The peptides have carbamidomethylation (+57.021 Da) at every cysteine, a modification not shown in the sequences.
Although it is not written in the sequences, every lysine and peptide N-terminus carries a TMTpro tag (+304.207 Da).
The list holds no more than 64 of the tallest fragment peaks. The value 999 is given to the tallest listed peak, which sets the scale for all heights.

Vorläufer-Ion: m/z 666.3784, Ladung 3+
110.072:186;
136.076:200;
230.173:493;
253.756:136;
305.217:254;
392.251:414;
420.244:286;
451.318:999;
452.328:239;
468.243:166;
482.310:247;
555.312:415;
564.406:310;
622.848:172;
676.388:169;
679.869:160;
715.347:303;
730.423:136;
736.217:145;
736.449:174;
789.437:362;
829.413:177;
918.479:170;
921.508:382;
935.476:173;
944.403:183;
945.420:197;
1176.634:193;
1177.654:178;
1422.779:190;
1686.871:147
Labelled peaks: 305.217 [cleaved tag], 392.251 [a1], 420.244 [b1], 451.318 [y1], 468.243 [b5 2+], 622.848 [b8 2+], 679.869 [b9 2+], 789.437 [y11 2+], 935.476 [b5]
Ranking:
1. DTREELPVNTSK (probable)
Mods: only the fixed ones
Calculated monoisotopic mass: 1996.1086 Da
Precursor mass error: +2.4 ppm
Bond coverage: 5 of 11
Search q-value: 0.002
Precursor neutral mass: 1996.113 Da

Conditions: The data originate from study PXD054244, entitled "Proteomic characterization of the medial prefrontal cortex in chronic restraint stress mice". Source organism: Mus musculus. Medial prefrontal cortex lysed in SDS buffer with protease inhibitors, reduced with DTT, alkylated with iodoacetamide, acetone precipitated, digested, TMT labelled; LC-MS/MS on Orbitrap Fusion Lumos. Sample details: material: medial prefrontal cortex. enzyme=trypsin. Run on Orbitrap Fusion Lumos.